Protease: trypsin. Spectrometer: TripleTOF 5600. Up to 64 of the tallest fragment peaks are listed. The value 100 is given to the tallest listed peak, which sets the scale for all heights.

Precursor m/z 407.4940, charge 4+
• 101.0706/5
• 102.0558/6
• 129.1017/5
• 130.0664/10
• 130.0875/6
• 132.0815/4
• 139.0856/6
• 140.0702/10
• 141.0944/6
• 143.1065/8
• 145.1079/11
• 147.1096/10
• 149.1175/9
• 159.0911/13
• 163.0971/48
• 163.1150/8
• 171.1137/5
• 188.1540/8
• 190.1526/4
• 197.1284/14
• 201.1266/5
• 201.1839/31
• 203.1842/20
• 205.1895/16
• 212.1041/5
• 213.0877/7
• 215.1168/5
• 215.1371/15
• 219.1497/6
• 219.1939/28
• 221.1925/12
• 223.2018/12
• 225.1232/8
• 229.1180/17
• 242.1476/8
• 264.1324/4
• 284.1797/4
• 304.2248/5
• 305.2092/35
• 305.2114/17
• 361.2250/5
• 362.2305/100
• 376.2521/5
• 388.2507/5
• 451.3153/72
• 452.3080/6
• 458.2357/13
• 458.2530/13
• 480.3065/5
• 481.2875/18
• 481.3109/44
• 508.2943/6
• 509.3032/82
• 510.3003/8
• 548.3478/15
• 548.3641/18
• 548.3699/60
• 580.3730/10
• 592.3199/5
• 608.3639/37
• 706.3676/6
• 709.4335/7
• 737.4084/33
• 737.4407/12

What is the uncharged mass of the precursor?
1625.947 Da, where the mass equals 4 times (m/z − 1.00728).

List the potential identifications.
1. [iTRAQ8plex]-GFVEIQTPK[iTRAQ8plex] | 0.99

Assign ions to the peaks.
451.32 = y1 | 548.37 = y2 | 510.30 = y6 2+ | 362.23 = b1 | 509.30 = b2 | 608.36 = b3 | 737.41 = b4 | 481.31 = a2 | 580.37 = a3 | 229.12 = internal VE | 242.15 = internal IQ | 101.07 = imm. Q | 102.06 = imm. E | 305.21 = whole tag